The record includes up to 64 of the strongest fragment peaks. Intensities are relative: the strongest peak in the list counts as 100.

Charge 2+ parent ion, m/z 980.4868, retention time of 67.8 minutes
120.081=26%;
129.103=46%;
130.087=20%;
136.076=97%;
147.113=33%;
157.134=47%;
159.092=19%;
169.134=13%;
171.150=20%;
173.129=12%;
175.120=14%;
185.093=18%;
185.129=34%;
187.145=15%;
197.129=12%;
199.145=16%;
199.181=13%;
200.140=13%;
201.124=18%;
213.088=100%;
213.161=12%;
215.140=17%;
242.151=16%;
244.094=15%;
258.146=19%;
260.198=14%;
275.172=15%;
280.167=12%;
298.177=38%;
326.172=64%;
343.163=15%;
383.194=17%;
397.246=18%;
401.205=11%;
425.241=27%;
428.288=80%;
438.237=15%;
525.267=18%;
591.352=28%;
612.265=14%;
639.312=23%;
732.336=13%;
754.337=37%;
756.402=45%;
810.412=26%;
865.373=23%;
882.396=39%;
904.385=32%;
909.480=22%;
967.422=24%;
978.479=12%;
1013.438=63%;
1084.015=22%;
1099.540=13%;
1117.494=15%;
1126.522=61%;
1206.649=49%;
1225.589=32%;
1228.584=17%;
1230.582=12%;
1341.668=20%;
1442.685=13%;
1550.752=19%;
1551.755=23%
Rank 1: QVDYILEDIDPNEQIR - 0.90
Formula: C85H134N22O31 | Monoisotopic mass: 1958.9585 Da | Explained intensity: 14% | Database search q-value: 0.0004 | Measured neutral mass: 1958.959 Da | Residues whose order the peaks leave open: Q1-D3, Y4-I5, D8-D10, P11-I15
Marked peaks:
120.081=26% [?];
129.103=46% [?];
130.087=20% [?];
136.076=97% [imm Y];
147.113=33% [?];
157.134=47% [?];
159.092=19% [?];
169.134=13% [?];
171.150=20% [?];
173.129=12% [?];
175.120=14% [y1];
185.093=18% [?];
185.129=34% [?];
187.145=15% [?];
197.129=12% [?];
199.145=16% [?];
199.181=13% [?];
200.140=13% [a2];
201.124=18% [?];
213.088=100% [?];
213.161=12% [?];
215.140=17% [?];
242.151=16% [?];
244.094=15% [?];
258.146=19% [?];
260.198=14% [?];
275.172=15% [?];
280.167=12% [?];
298.177=38% [?];
326.172=64% [?];
343.163=15% [b3];
383.194=17% [?];
397.246=18% [?];
401.205=11% [?];
425.241=27% [?];
428.288=80% [?];
438.237=15% [?];
525.267=18% [?];
591.352=28% [?];
612.265=14% [?];
639.312=23% [?];
732.336=13% [?];
754.337=37% [?];
756.402=45% [y6];
810.412=26% [?];
865.373=23% [?];
882.396=39% [?];
904.385=32% [?];
909.480=22% [?];
967.422=24% [?];
978.479=12% [?];
1013.438=63% [?];
1084.015=22% [?];
1099.540=13% [y9];
1117.494=15% [?];
1126.522=61% [?];
1206.649=49% [?];
1225.589=32% [?];
1228.584=17% [y10];
1230.582=12% [?];
1341.668=20% [y11];
1442.685=13% [?];
1550.752=19% [?];
1551.755=23% [?]
Another precursor seems to contribute: LTTC(cam)ANAGDYSTMPDIVLMQDNSYQK (3+, m/z 979.44): y1 147.113; b2 215.140; y2 275.172; y3 438.237; y4 525.267; y5 639.312; b7 732.336; y6 754.337; y7 882.396; b9 904.385; y8 1013.438; y9 1126.522; y10 1225.589; y13 1550.752

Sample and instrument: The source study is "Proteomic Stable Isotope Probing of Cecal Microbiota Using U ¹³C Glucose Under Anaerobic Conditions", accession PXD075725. Recorded for this sample: organism: mouse cecal microbiota; treatment: 100% U-13C glucose labelling; medium: deoxygenated M9 medium with 0.3 g/L sodium thioglycolate; setting: anaerobic incubation. Digestion enzyme: trypsin. Fragmentation by HCD; spectra measured on Orbitrap Fusion Lumos.